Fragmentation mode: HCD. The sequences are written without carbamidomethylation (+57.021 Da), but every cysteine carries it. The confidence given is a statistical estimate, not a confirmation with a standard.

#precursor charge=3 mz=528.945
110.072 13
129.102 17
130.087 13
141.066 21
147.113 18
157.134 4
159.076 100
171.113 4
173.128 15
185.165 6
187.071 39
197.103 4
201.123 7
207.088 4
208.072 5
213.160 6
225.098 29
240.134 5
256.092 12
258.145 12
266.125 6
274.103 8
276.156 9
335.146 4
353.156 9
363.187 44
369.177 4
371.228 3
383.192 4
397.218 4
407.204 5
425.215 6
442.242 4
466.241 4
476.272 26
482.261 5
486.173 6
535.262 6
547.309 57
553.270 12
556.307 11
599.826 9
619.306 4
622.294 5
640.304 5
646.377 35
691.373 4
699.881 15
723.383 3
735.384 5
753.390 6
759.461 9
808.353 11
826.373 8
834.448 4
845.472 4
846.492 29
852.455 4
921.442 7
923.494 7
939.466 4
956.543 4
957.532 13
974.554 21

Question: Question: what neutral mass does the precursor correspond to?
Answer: 1583.813 Da = 3 × (m/z − 1.00728).

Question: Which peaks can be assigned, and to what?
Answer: 159.076 [a2], 547.309 [y5], 363.187 [y3], 187.071 [b2], 646.377 [y6], 225.098 [internal-SH], 846.492 [y8], 476.272 [y4], 974.554 [y9], 147.113 [y1], 129.102 [y1-H2O], 699.881 [y13 2+], 173.128 [internal-SL-CO], 110.072 [immonium H], 957.532 [y9-NH3], 130.087 [y1-NH3], 258.145 [y2-H2O], 256.092 [b3-H2O], 808.353 [b8-H2O], 556.307 [y10 2+], 599.826 [y11 2+], 353.156 [internal-SHQ], 759.461 [y7], 276.156 [y2], 274.103 [b3], 826.373 [b8], 201.123 [internal-SL], 921.442 [b9-H2O], 266.125 [internal-HQ], 425.215 [internal-SLSH], 213.160 [internal-LV], 185.165 [internal-LV-CO], 956.543 [y9-H2O], 335.146 [internal-SHQ-H2O], 171.113 [internal-VA], 691.373 [y13-NH3 2+], 207.088 [internal-SH-H2O], 197.103 [internal-SH-CO], 369.177 [b4-H2O], 466.241 [internal-LSHQ], 371.228 [y7-H2O 2+]

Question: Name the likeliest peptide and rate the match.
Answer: {"DASLSHQSLVALSEK": "secure"}